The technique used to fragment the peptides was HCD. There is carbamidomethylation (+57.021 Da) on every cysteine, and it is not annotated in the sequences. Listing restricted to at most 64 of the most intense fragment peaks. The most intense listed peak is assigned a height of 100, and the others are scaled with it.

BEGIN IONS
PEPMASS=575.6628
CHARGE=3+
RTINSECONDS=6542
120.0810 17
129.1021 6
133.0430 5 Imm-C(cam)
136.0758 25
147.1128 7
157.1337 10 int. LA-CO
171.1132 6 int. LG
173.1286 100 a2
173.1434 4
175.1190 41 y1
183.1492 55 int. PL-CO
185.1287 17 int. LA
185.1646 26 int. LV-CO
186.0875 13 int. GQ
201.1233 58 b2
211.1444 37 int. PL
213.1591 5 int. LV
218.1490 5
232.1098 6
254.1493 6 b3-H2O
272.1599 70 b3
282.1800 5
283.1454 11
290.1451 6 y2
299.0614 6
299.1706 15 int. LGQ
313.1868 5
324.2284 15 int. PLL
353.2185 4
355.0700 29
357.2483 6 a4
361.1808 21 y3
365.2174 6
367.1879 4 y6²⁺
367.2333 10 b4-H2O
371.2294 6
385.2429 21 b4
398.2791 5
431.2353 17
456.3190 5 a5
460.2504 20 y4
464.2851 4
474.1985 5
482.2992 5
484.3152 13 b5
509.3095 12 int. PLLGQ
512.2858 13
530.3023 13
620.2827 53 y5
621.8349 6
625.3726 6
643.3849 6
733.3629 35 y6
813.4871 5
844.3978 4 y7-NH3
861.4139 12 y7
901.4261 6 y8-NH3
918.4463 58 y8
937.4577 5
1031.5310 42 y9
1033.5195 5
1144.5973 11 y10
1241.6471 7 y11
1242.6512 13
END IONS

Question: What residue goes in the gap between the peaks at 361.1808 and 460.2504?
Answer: The step is 99.0696; valine (V) has residue mass 99.0684 and matches it.

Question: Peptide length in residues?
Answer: A total of 16 residues.

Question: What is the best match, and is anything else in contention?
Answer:
1. SLALVPLLGQLCVADR	confident